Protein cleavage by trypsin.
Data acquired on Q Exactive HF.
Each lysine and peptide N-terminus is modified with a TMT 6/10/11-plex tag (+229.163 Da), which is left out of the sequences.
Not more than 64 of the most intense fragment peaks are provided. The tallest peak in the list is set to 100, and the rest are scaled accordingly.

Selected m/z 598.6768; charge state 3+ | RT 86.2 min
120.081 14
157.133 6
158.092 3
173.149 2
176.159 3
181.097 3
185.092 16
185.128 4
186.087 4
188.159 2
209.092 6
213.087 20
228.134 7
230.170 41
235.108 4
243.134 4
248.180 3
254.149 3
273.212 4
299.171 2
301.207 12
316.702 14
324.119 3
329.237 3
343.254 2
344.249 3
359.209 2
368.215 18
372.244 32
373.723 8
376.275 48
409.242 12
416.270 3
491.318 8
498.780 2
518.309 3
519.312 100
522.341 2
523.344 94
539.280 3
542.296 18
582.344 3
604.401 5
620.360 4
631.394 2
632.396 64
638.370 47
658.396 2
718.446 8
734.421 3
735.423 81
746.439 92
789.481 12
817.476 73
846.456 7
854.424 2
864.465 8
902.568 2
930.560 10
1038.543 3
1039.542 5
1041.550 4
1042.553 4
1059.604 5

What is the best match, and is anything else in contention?
AAFLNALEPDFK
Assignment confidence: 99%

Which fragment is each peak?
y1 at 376.275, y2 at 523.344, y3 at 638.370, y4 at 735.423, y4^2 at 368.215, y5 at 864.465, b1 at 301.207, b2 at 372.244, b3 at 519.312, b4 at 632.396, b5 at 746.439, b6 at 817.476, b7 at 930.560, b8 at 1059.604, y3-18 at 620.360, y4-18^2 at 359.209, y5-18 at 846.456, a1 at 273.212, a2 at 344.249, a3 at 491.318, a4 at 604.401, a5 at 718.446, a6 at 789.481, a7 at 902.568, internal AL-28 at 157.133, internal NA-28 at 158.092, internal PD-28 at 185.092, internal AL at 185.128, internal NA at 186.087, internal PD at 213.087, internal LN at 228.134, internal LE at 243.134, internal LNA at 299.171, immonium F at 120.081, cleaved tag at 230.170

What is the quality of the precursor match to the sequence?
Expected m/z 598.6782; deviation -2.4 ppm.

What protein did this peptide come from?
Dystroglycan 1 (DAG1, A0A9L0RPA3), residues 705 to 716.

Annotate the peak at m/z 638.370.
The signal at m/z 638.370 is annotated y3: the last 3 residues (DFK), charge 1+.